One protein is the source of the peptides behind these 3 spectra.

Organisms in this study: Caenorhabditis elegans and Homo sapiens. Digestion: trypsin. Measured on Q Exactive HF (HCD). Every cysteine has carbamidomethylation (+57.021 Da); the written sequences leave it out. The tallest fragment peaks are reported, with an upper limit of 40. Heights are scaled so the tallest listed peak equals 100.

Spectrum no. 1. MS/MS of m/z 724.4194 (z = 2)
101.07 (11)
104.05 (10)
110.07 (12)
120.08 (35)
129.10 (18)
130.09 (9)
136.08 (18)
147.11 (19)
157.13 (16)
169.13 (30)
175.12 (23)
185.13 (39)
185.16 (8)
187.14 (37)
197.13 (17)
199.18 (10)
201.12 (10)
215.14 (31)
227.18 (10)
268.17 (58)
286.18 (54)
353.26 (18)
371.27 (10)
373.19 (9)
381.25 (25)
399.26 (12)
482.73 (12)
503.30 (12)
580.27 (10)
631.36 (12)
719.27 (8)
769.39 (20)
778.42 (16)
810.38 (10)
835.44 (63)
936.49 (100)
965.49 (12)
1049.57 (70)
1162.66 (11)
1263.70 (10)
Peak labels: 175.12: y1 +R; 503.30: y4 +SQI; 631.36: y5 +Q; 778.42: y6 +F; 835.44: y7 +G; 936.49: y8 +T; 1049.57: y9 +L; 1162.66: y10 +I; 1263.70: y11 +T; 185.13: b2 +LA; 286.18: b3 +T; 399.26: b4 +I; 268.17: b3-H2O; 381.25: b4-H2O; 157.13: a2; 371.27: a4; 187.14: int TI-CO; 197.13: int TI-H2O; 199.18: int IL-CO; 215.14: int TI; 227.18: int IL; 101.07: immonium Q; 120.08: immonium F
What it could be:
1. LATILTGFQSQIR (near certain, 99%)

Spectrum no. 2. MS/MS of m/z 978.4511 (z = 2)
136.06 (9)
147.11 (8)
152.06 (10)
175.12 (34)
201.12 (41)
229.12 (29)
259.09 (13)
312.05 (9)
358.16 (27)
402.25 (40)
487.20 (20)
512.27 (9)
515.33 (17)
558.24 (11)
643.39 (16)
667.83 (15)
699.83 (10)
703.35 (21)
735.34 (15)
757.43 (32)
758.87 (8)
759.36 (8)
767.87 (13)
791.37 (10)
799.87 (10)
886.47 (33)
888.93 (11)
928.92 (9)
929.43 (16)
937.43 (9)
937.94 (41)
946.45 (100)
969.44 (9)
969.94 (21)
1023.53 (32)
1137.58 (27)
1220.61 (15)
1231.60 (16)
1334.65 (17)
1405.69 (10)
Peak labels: 175.12: y1 +R; 402.25: y4 +GGL; 515.33: y5 +L; 643.39: y6 +Q; 757.43: y7 +N; 886.47: y8 +E; 1023.53: y9 +H; 512.27: y9^2; 1137.58: y10 +N; 699.83: y12^2 +NM[Oxidation]; 735.34: y13^2 +A; 799.87: y14^2 +E; 229.12: b2 +DL; 358.16: b3 +E; 487.20: b4 +E; 558.24: b5 +A; 1220.61: y11-CH4SO; 1334.65: y12-CH4SO; 667.83: y12-CH4SO^2; 1405.69: y13-CH4SO; 703.35: y13-CH4SO^2; 767.87: y14-CH4SO^2; 791.37: y14-NH3^2; 201.12: a2; 946.45: parent-CH4SO^2; 969.44: parent-H2O^2; 969.94: parent-NH3^2; 259.09: int EE
What it could be:
1. DLEEANM[Oxidation]NHENQLGGLR (near certain, 99%)

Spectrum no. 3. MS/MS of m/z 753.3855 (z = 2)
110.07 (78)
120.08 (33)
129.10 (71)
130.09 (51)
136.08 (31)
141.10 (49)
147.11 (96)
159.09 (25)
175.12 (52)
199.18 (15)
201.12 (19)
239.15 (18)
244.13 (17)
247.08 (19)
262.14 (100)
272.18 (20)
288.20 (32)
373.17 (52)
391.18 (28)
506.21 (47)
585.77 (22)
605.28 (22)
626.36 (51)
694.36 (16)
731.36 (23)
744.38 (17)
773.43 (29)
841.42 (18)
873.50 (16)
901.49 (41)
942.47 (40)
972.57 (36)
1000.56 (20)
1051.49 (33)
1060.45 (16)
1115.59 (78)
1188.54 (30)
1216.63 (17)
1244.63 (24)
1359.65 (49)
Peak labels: 147.11: y1 +K; 262.14: y2 +D; 391.18: y3 +E; 506.21: y4 +D; 605.28: y5 +V; 626.36: b5; 773.43: b6 +F; 901.49: b7 +Q; 1000.56: b8 +V; 1115.59: b9 +D; 1244.63: b10 +E; 1359.65: b11 +D; 129.10: y1-H2O; 130.09: y1-NH3; 244.13: y2-H2O; 373.17: y3-H2O; 239.15: b2-NH3; 873.50: a7; 972.57: a8; 1216.63: a10; 744.38: parent-H2O^2; 120.08: immonium F
What it could be:
1. VRELQFQVDEDK (near certain, 99%)

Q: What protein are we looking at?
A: Myosin-4 (unc-54, P02566, Caenorhabditis elegans).